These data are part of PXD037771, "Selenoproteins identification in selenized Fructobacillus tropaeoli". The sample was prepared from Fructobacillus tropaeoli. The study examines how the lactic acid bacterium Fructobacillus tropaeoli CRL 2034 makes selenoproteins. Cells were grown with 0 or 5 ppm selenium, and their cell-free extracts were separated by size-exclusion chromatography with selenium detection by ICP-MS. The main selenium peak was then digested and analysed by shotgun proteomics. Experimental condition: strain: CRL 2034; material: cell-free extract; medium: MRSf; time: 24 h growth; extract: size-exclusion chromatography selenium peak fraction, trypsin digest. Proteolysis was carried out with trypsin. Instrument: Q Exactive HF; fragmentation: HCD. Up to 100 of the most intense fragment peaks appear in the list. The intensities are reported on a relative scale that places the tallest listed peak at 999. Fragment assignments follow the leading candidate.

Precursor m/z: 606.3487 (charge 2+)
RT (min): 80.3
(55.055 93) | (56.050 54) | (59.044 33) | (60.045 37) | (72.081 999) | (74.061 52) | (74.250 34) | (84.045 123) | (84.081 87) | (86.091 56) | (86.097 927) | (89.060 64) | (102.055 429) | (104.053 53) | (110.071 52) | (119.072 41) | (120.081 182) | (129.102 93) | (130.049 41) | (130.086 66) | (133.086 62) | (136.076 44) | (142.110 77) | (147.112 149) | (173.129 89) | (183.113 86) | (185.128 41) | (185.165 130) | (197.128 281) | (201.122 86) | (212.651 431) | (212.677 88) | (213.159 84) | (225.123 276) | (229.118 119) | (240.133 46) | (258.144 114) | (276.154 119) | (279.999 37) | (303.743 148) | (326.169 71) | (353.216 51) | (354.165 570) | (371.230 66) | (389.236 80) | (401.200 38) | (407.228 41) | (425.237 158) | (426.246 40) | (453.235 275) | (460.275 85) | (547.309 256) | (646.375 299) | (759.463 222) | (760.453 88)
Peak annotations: imm S = 60.05, imm V = 72.08, a1 = 84.05, imm K-17 = 84.08, imm L/I = 86.10, imm E = 102.06, y1-18 = 129.10, y1-17 = 130.09, y1 = 147.11, int(AL) = 185.13, int(VI-28) = 185.17, a2 = 197.13, int(EV-28) = 201.12, int(VI) = 213.16, b2 = 225.12, int(EV) = 229.12, y2-18 = 258.14, y2 = 276.15, a3 = 326.17, b3 = 354.17, y3-18 = 371.23, y3 = 389.24, int(SALE) = 401.20, a4 = 425.24, b4 = 453.24, y4 = 460.28, y5 = 547.31, y6 = 646.38, y7 = 759.46
Candidate: (pyro)-QLEVIVSALEK
Posterior probability: 0.99
Modifications: cyclisation to pyroglutamate on the N-terminus
Monoisotopic mass: 1210.6809 Da
Explained intensity: 75%
Bonds covered: 9 of 10
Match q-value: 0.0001
Protein match: Exodeoxyribonuclease 7 small subunit (xseB, A0ABN9YSF2)
Residues: 13-23
Precursor neutral mass: 1210.683 Da